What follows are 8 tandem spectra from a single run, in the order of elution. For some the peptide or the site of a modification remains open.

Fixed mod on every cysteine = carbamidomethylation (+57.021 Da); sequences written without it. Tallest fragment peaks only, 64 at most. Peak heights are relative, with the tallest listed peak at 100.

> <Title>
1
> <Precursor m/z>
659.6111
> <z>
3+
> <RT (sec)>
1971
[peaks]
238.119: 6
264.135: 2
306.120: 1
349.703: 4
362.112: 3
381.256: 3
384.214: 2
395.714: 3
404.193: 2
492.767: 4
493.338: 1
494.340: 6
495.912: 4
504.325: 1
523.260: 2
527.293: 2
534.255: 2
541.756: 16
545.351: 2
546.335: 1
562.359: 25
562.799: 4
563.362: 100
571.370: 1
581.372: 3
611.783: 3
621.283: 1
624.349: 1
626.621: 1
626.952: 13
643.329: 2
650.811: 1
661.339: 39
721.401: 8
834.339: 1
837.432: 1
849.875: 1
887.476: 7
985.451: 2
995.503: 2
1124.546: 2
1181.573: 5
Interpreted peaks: 349.70 (y5++), 849.88 (y12++), 834.34 (b6), 384.21 (y6-H3PO4++), 523.26 (y8-H3PO4++), 626.95 (parent-H3PO4+++)
Ranking:
1. YDDYR[Label:13C(6)]DYDS[Phospho]PER[Label:13C(6)]ER[Label:13C(6)] [0.70]
2. anything else [0.30]

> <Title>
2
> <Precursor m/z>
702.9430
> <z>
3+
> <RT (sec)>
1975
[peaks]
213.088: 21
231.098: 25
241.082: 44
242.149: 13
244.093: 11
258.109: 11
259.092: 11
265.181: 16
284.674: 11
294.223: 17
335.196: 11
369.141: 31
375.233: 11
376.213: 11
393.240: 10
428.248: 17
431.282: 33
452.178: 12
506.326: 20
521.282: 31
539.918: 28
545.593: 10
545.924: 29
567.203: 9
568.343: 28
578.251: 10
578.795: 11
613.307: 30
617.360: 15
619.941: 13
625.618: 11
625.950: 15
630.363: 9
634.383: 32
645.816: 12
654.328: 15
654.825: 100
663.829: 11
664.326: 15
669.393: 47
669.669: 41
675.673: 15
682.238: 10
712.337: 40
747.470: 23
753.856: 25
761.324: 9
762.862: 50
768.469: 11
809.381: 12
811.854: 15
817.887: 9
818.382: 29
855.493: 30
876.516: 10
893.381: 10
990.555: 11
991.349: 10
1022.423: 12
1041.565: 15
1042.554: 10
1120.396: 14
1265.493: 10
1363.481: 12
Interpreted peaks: 294.22 (y2), 431.28 (y3), 568.34 (y4), 284.67 (y4++), 669.39 (y5), 335.20 (y5++), 768.47 (y6), 855.49 (y7), 428.25 (y7++), 1041.57 (y9), 521.28 (y9++), 578.80 (y10++), 259.09 (b2), 376.21 (y6-NH3++), 613.31 (y11-H3PO4++), 663.83 (y12-H3PO4++), 761.32 (y13-H2O++), 811.85 (y14-H3PO4++), 241.08 (b2-H2O), 369.14 (b3-H2O), 231.10 (a2), 664.33 (y12-H3PO4++ 13C)
Ranking:
1. EEQT[Phospho]DTS[Phospho]DGESVTHHIR[Label:13C(6)] [0.50]
2. EEQTDT[Phospho]S[Phospho]DGESVTHHIR[Label:13C(6)] [0.45]
These differ only in where the modification sits.

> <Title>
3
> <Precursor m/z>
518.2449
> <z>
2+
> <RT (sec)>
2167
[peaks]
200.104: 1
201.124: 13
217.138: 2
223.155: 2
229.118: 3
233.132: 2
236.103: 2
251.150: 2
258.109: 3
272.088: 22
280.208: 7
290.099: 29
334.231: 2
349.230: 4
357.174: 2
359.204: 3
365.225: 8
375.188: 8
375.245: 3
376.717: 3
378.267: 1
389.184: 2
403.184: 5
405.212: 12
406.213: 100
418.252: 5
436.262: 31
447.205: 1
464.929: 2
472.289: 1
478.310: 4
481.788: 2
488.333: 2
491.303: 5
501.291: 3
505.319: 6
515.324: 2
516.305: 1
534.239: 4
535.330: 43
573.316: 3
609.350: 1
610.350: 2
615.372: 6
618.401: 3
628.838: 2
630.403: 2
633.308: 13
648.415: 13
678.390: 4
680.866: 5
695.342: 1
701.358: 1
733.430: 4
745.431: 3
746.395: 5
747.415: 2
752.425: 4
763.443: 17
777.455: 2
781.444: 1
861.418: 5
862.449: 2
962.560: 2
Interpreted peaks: 280.21 (y2), 447.21 (y3), 534.24 (y4), 633.31 (y5), 746.40 (y6), 861.42 (y7), 290.10 (b3), 403.18 (b4), 349.23 (y3-H3PO4), 436.26 (y4-H3PO4), 535.33 (y5-H3PO4), 648.42 (y6-H3PO4), 763.44 (y7-H3PO4), 272.09 (b3-H2O), 375.19 (a4), 201.12 (internal-DI-CO), 229.12 (internal-DI)
Ranking:
1. SSDIVSS[Phospho]VR[Label:13C(6)] [0.98]
Monoisotopic mass: 1034.4741 Da
Precursor error: +1.1 ppm
Cleavages seen: 6 of 8
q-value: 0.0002

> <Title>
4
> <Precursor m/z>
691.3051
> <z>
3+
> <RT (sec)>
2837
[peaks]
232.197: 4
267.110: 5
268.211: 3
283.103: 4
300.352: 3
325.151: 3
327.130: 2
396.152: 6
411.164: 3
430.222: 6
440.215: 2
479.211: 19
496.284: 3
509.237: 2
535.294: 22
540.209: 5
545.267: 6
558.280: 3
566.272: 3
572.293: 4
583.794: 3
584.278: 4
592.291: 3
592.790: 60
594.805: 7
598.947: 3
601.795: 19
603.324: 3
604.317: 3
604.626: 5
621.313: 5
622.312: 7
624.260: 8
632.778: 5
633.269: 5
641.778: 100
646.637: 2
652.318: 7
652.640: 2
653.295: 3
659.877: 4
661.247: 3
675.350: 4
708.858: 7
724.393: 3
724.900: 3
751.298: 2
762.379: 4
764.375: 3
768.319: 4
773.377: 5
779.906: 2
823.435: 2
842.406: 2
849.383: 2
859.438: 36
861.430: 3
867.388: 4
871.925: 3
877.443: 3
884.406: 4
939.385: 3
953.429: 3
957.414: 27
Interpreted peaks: 535.29 (y4), 957.41 (y8), 479.21 (y8++), 545.27 (y9++), 594.81 (y10++), 652.32 (y11++), 708.86 (y12++), 773.38 (y13++), 604.32 (y5-H3PO4), 675.35 (y6-H3PO4), 762.38 (y7-H3PO4), 859.44 (y8-H3PO4), 430.22 (y8-H3PO4++), 496.28 (y9-H3PO4++), 603.32 (y11-H3PO4++), 659.88 (y12-H3PO4++), 724.39 (y13-H3PO4++), 764.38 (y13-H2O++), 871.93 (y15-H3PO4++), 641.78 (b12-NH3++), 232.20 (internal-VK[Label:2H(4)]), 724.90 (y13-H3PO4++ 13C)
Ranking:
1. SGSS[Phospho]QELDVK[Label:2H(4)]PSAS[Phospho]PQER[Label:13C(6)] [0.65]
2. SGS[Phospho]SQELDVK[Label:2H(4)]PSAS[Phospho]PQER[Label:13C(6)] [0.20]
3. S[Phospho]GSSQELDVK[Label:2H(4)]PSAS[Phospho]PQER[Label:13C(6)] [0.10]
These differ only in where the modification sits.

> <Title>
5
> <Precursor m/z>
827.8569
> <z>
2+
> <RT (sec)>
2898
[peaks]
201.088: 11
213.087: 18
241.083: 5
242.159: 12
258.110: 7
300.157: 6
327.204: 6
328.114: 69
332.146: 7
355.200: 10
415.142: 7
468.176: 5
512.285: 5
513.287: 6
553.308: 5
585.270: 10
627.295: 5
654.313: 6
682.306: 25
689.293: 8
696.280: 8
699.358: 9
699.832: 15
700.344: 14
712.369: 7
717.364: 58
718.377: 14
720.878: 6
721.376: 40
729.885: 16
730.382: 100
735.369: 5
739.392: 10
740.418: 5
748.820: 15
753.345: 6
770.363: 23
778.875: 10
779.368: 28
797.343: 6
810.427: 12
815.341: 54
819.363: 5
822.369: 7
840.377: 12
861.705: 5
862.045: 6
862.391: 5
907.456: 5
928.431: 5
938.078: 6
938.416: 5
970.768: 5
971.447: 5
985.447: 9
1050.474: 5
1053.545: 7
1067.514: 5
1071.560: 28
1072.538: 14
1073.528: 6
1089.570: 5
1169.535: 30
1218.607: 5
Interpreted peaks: 332.15 (y3), 815.34 (y7), 928.43 (y8), 985.45 (y9), 1169.54 (y11), 585.27 (y11++), 748.82 (y14++), 840.38 (b9), 717.36 (y7-H3PO4), 1071.56 (y11-H3PO4), 699.83 (y14-H3PO4++), 468.18 (b5-H2O), 822.37 (b9-H2O), 778.88 (parent-H3PO4++), 328.11 (internal-PDD), 355.20 (internal-PSGL), 696.28 (internal-PGR[Label:13C(6)]S[Phospho]PD)
Ranking:
1. ASPDDPSGLPGR[Label:13C(6)]S[Phospho]PDT [0.75]
2. ASPDDPSGLPGR[Label:13C(6)]SPDT[Phospho] [0.10]
These differ only in where the modification sits.

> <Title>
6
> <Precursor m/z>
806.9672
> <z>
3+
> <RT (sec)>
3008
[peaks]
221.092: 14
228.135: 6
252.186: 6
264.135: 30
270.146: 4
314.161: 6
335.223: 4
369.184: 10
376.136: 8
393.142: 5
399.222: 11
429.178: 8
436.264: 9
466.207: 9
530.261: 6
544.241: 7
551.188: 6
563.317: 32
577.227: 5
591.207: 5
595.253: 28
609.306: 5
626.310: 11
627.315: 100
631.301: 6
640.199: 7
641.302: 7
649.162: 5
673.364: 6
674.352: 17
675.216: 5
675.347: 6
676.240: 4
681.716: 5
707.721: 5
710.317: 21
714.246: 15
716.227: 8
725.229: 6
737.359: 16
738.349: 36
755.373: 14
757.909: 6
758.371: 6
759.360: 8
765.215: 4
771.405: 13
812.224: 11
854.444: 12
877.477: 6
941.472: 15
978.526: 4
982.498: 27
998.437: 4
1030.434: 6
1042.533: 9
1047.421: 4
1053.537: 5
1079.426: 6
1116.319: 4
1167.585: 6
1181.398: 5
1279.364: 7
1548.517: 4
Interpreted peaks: 252.19 (y2), 399.22 (y3), 530.26 (y4), 627.32 (y5), 314.16 (y5++), 755.37 (y6), 854.44 (y7), 941.47 (y8), 1042.53 (y9), 221.09 (b2), 393.14 (b4), 812.22 (b7), 335.22 (y3-CH4SO), 563.32 (y5-CH4SO), 609.31 (y5-H2O), 737.36 (y6-H2O), 738.35 (y6-NH3), 369.18 (y6-H2O++), 877.48 (y8-CH4SO), 978.53 (y9-CH4SO), 1079.43 (y20-H3PO4++), 714.25 (b7-H3PO4), 640.20 (b12-H3PO4++), 228.14 (internal-VQ), 376.14 (internal-PMM[Oxidation])
Ranking:
1. YGGDS[Phospho]DHPS[Phospho]DGETSVQPMM[Oxidation]TK[Label:2H(4)] [0.85]
2. YGGDS[Phospho]DHPS[Phospho]DGETSVQPM[Oxidation]MTK[Label:2H(4)] [0.10]
These differ only in where the modification sits.
Monoisotopic mass: 2417.8732 Da
Precursor error: +2.7 ppm
Cleavages seen: 11 of 20
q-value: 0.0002

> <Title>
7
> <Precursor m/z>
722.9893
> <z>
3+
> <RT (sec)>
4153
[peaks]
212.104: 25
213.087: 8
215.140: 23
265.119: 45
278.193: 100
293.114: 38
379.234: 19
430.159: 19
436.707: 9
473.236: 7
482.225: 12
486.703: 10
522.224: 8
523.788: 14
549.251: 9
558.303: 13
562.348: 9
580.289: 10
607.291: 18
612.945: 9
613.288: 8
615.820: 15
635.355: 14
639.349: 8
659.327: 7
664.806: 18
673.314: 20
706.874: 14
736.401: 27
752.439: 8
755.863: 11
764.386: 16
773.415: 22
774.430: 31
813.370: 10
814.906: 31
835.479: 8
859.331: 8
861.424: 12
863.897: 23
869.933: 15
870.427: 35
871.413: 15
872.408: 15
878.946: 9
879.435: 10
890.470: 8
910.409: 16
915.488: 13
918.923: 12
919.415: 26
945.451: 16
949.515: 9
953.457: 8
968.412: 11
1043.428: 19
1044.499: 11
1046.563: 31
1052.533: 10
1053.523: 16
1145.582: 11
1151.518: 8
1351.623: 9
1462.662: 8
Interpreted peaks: 278.19 (y2), 379.23 (y3), 1046.56 (y8), 523.79 (y8++), 607.29 (y9++), 664.81 (y10++), 215.14 (b2), 558.30 (y9-H3PO4++), 615.82 (y10-H3PO4++), 755.86 (y12-H3PO4++), 813.37 (y13-H3PO4++), 863.90 (y14-H3PO4++), 968.41 (y15-NH3++)
Ranking:
1. TLQTDS[Phospho]IDS[Phospho]FETQR[Label:13C(6)]TPR[Label:13C(6)] [0.65]
2. TLQTDS[Phospho]IDSFETQR[Label:13C(6)]T[Phospho]PR[Label:13C(6)] [0.20]
3. anything else [0.15]
These differ only in where the modification sits.

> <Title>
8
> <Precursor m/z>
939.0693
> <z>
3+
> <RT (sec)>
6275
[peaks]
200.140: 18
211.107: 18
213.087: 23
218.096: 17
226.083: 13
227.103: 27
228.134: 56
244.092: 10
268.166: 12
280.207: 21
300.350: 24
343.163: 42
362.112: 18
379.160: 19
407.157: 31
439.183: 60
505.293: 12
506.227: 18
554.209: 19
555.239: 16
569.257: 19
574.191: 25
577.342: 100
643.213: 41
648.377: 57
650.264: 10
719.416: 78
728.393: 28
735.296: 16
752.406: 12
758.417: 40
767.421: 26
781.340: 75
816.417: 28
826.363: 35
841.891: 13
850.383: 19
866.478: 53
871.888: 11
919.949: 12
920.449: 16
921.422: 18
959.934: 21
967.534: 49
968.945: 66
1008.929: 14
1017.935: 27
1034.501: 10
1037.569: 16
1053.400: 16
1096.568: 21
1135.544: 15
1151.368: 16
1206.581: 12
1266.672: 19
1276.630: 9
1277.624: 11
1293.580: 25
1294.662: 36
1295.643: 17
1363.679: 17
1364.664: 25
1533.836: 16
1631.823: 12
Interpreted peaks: 280.21 (y2), 577.34 (y5), 648.38 (y6), 719.42 (y7), 866.48 (y8), 967.53 (y9), 1096.57 (y10), 1294.66 (y12), 1017.94 (y18++), 228.13 (b2), 343.16 (b3), 555.24 (b5), 781.34 (b7), 1277.62 (y12-NH3), 1363.68 (y13-H3PO4), 871.89 (y16-H3PO4++), 968.95 (y18-H3PO4++), 1008.93 (y18-H2O++), 211.11 (b2-NH3), 200.14 (a2), 213.09 (internal-DP), 227.10 (internal-PE), 362.11 (internal-PPS[Phospho]), 439.18 (internal-PDPE), 574.19 (internal-PPS[Phospho]PD)
Ranking:
1. NLDPDPEPPS[Phospho]PDS[Phospho]PTETFAAPAEVR[Label:13C(6)] [0.98]
Monoisotopic mass: 2814.1770 Da
Precursor error: +3.2 ppm
Cleavages seen: 12 of 24
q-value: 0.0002

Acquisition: Taxon: Homo sapiens. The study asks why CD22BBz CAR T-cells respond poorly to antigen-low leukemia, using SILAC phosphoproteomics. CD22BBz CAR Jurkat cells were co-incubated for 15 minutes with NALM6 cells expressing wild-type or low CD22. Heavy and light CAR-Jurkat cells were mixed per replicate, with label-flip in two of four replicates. Conditions of this sample: strain: Jurkat (CD22BBz CAR clone) co-incubated with NALM6; material: cells; time: 15 min co-incubation; extract: phosphopeptides (TiO2 and Fe-NTA enrichment); fraction: high pH fraction 6. Proteins were subjected to digestion with trypsin. The instrument in this experiment was Q Exactive HF-X; ions were fragmented by HCD.